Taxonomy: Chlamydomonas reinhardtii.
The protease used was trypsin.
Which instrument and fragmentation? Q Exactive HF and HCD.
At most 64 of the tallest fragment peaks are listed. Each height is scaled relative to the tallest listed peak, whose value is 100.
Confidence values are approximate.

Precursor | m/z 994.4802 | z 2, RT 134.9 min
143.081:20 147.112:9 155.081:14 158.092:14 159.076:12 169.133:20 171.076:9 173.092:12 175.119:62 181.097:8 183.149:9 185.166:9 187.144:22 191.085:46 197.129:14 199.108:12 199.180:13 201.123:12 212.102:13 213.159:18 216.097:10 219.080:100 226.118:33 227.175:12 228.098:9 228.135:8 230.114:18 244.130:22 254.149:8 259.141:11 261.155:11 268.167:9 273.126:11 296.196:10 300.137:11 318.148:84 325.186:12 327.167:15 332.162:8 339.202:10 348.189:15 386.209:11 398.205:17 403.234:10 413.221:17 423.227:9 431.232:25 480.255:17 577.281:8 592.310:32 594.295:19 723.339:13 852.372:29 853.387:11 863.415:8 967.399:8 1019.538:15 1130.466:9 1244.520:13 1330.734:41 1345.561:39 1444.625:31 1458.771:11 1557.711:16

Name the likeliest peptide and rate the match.
1. SMVLLVTNYDEENGFTR (99%)

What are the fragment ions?
219.080,b2
318.148,b3
175.119,y1
191.085,a2
1345.561,y11
1444.625,y12
852.372,y7
431.232,b4
594.295,y5
213.159,internal VL
480.255,y4
413.221,b4-H2O
1557.711,y13
158.092,y1-NH3
723.339,y6
199.180,internal LL-CO
1244.520,y10
227.175,internal LL
201.123,internal VT
259.141,y2-NH3
300.137,b3-H2O
403.234,a4
216.097,internal TN
185.166,internal VL-CO
1130.466,y9
423.227,y3
967.399,y8
577.281,y5-NH3